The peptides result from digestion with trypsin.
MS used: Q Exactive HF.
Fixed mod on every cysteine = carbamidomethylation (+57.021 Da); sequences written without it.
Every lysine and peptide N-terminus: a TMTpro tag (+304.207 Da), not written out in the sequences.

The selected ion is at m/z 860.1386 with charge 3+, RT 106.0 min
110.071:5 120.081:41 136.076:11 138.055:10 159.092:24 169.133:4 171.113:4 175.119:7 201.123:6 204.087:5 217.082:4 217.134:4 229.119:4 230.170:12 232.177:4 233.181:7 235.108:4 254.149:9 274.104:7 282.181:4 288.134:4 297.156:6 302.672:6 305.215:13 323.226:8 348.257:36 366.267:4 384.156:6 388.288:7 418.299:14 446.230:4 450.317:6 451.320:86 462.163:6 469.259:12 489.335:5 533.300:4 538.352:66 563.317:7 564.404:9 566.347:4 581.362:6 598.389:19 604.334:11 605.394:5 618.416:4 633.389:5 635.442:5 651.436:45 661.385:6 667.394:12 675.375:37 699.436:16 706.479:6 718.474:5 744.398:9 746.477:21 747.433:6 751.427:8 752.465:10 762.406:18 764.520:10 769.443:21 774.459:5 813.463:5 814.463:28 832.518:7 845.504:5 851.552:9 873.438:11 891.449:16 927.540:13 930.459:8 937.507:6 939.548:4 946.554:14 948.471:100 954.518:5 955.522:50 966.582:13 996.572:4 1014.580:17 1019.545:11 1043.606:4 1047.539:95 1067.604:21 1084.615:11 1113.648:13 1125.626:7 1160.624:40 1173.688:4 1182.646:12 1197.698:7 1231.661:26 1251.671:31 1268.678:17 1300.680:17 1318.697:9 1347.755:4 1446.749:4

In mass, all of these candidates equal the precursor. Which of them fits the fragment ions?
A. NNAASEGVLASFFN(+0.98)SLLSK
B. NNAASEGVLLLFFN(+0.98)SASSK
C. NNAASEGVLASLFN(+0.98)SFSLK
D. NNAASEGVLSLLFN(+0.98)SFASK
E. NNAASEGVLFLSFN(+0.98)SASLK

NNAASEGVLASFFN(+0.98)SLLSK (A). Series b and y, matched ions: 18 for A, 10 for B, 14 for C, 10 for D and 11 for E.

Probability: 99%
Matched peaks:
948.471  b7
1047.539  b8
451.320  y1
538.352  y2
651.436  y3
120.081  immonium F
1160.624  b9
675.375  b4
1231.661  b10
762.406  b5
1300.680  b11-H2O
891.449  b6
966.582  y6
1113.648  y7
305.215  tag ion
604.334  b3
873.438  b6-H2O
1019.545  a8
764.520  y4
744.398  b5-H2O
1318.697  b11
851.552  y5
930.459  b7-H2O
274.104  int. SEG
201.123  int. SL
533.300  b2
1347.755  y9
217.082  int. SE
235.108  int. SF